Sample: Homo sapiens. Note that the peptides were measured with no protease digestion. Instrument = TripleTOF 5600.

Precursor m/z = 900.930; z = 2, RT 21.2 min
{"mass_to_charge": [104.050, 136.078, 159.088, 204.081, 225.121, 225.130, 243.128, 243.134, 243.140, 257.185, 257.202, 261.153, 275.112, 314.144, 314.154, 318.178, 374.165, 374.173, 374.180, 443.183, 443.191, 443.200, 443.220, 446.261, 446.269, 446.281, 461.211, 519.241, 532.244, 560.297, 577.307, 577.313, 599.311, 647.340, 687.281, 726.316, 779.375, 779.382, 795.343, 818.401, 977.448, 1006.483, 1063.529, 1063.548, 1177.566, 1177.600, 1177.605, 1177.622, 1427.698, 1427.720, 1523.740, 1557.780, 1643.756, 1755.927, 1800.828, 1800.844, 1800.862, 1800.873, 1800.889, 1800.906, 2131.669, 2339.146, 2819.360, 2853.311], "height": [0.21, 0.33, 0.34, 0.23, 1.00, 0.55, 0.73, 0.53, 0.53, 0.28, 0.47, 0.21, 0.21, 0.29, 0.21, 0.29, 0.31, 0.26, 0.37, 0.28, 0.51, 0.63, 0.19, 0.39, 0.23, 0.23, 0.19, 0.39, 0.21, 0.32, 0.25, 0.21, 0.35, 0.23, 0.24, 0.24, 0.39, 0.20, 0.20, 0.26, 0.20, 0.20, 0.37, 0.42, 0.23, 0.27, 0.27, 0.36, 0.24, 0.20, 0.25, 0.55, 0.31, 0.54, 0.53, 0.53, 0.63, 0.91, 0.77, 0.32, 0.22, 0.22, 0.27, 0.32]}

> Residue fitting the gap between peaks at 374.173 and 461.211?
The distance between the peaks is 87.038, which fits the residue mass of serine (S), 87.032.

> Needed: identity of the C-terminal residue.
Residue: asparagine (N).

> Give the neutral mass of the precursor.
That works out to 1799.845 Da: (m/z − 1.00728) × 2.

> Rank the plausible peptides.
(ac)-SIMSYNGGAVMAMKGKN
Confidence in the match: confident, 99%

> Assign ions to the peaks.
imm M	104.050
imm Y	136.078
b2-H2O	225.121
b2	243.134
y2	261.153
y3	318.178
b3	374.173
b4-H2O	443.200
y4	446.269
b4	461.211
y5-NH3	560.297
y5	577.313
y7	779.382
b7	795.343
y11	1063.548
y12	1177.566
y14	1427.698
parent	1800.844

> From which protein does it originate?
Proteasome subunit beta type-3 (PSMB3, P49720), residues 2 to 18.

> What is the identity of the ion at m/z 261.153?
You are looking at y2 at m/z 261.153, which corresponds to the last 2 residues (KN), charge 1+.

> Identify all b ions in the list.
b2, b3, b4 and b7.